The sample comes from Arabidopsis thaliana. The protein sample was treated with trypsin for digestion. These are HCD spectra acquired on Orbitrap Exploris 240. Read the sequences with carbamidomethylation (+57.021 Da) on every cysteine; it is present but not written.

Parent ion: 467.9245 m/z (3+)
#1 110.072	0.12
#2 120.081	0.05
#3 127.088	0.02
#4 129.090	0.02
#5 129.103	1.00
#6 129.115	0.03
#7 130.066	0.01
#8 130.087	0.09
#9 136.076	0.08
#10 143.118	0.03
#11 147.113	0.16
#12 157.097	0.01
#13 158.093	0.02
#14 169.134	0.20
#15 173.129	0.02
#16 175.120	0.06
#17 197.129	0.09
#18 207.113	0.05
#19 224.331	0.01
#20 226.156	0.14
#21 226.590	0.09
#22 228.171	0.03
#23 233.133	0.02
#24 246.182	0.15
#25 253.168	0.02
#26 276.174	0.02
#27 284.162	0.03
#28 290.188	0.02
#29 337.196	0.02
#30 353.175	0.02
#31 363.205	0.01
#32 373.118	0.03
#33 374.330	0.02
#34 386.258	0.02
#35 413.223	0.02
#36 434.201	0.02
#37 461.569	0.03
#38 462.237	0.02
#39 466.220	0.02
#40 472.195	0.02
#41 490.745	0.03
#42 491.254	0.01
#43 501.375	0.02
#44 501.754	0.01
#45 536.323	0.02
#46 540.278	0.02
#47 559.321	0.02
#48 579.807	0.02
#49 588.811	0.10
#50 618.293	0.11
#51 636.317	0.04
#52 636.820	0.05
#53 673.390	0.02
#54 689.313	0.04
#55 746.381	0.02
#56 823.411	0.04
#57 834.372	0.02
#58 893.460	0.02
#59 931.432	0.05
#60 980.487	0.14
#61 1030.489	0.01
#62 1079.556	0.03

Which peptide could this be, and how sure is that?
{"PKPVSFKPCDVK": 0.99}

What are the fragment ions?
ion	m/z
F immonium	120.08
y1-H2O	129.10
y1-NH3	130.09
y1	147.11
b2	226.16
y2-H2O	228.17
y2	246.18
int PVS	284.16
int SFK	363.21
int PCD	373.12
y8^2+	490.75
y9^2+	540.28
int PVSFK	559.32
y10-H2O^2+	579.81
y10^2+	588.81
y5	618.29
y6	746.38
y7	893.46
y8	980.49
y9	1079.56